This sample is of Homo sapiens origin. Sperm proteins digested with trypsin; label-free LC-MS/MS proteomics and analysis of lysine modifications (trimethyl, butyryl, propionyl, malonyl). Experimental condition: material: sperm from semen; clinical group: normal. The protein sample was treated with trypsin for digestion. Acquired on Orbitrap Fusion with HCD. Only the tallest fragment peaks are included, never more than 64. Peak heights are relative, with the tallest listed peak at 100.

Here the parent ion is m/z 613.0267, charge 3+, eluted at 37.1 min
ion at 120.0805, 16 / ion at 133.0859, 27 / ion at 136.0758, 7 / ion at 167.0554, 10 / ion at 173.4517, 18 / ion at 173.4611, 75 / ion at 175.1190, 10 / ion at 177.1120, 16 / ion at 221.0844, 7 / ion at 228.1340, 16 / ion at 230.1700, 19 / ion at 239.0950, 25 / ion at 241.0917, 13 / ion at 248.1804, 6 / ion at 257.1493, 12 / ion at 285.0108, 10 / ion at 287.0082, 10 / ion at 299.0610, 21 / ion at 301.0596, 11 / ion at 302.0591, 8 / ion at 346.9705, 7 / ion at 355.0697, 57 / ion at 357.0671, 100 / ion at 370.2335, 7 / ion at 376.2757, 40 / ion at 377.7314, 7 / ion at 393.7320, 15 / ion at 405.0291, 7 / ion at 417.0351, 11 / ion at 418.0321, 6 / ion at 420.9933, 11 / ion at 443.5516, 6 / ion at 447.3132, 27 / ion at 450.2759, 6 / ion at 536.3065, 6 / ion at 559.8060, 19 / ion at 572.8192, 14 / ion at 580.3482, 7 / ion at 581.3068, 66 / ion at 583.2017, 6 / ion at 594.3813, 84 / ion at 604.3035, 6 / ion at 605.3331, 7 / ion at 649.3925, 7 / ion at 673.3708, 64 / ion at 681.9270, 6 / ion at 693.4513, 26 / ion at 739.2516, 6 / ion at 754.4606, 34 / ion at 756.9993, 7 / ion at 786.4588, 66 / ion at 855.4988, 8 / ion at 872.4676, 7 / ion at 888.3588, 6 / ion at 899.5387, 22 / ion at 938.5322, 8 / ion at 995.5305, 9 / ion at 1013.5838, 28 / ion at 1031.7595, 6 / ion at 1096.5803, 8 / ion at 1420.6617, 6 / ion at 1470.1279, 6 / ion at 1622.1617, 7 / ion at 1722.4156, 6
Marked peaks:
immonium F: 120.08
cleaved tag: 230.17
y1: 376.28
y2: 447.31
y3: 594.38
b5: 673.37
y4: 693.45
b6: 786.46
b7: 899.54
y6: 938.53
b8: 1013.58
Best candidate: (+229.16)-AVASDILNMVFAK(+229.16)
Reliability: 99%
Next best: none close
Elemental formula: C78[13C]8H143N17[15N]2O22S
Theoretical neutral mass: 1836.0585 Da
Explained intensity: 33%
From protein: Fibrous sheath-interacting protein 2 (FSIP2, Q5CZC0)
Organism: Homo sapiens
Observed mass: 1836.058 Da